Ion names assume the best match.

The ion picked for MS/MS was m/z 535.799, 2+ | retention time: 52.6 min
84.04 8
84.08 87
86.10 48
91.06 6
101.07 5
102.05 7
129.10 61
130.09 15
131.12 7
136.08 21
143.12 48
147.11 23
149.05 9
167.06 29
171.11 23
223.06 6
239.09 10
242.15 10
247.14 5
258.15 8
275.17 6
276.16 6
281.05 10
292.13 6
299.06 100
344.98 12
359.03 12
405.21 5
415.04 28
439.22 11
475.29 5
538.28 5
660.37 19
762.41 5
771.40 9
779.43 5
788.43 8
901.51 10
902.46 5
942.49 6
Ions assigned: 84.04: imm. E-H2O, 84.08: imm. K-NH3, 86.10: imm. L/I, 101.07: imm. Q, 102.05: imm. E, 129.10: y1-H2O, 130.09: y1-NH3, 136.08: imm. Y, 147.11: y1, 258.15: y2-H2O, 276.16: y2, 405.21: internal YQL, 439.22: y3, 538.28: y4, 762.41: y6-NH3, 779.43: y6, 942.49: y7
Interpretation: KYQLVYEK (prob. 0.99)
Molecular formula: C51H79N11O14 | Backbone bonds with an ion: 6 of 7 | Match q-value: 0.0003

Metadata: Experimental condition: organism: Helicobacter pylori. Proteolysis was carried out with trypsin.